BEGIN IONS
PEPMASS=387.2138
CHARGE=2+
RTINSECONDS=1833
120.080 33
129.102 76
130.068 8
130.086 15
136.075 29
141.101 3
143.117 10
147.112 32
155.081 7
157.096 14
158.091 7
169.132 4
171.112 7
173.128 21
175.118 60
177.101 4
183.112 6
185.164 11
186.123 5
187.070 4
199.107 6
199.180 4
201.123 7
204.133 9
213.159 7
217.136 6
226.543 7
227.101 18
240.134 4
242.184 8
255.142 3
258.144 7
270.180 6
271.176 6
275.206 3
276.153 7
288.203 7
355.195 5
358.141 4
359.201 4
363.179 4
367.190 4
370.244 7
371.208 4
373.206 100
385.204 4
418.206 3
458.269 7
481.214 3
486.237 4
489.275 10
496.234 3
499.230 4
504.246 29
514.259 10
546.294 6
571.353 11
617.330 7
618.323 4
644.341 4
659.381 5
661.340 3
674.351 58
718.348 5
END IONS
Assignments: y3 at 373.21 | a2 at 129.10 | y6 at 674.35 | y1 at 147.11 | y4 at 504.25 | internal PE at 227.10 | y1-NH3 at 130.09 | b2 at 157.10 | internal GI-CO at 143.12 | a3 at 242.18 | y2 at 276.15 | y5 at 617.33 | internal GI at 171.11 | y2-H2O at 258.14 | b3 at 270.18 | internal PE-CO at 199.11 | y3-H2O at 355.20 | internal MPE at 358.14 | y4-H2O at 486.24
Call: VGIMPEK
Conf.: 0.99
Mods: none
Formula: C34H60N8O10S
Mass error: -2.9 ppm
Cleavages seen: 6 of 6
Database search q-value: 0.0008
Source protein: Succinyl-CoA synthetase, alpha subunit (Ferpe_0306, H9UAA4)
Position in protein: 131-137
Taxon: Fervidobacterium pennivorans
Residues whose order the peaks leave open: none

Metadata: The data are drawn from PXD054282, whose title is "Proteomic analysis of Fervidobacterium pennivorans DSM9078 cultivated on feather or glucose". Taxonomy: Fervidobacterium pennivorans DSM 9078. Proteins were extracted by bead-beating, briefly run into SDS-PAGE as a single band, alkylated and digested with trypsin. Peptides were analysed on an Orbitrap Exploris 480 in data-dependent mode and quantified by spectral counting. Conditions of this sample: strain: DSM 9078; genome: CP003260. Peptides were generated by digestion with trypsin. Spectrometer: Orbitrap Exploris 480.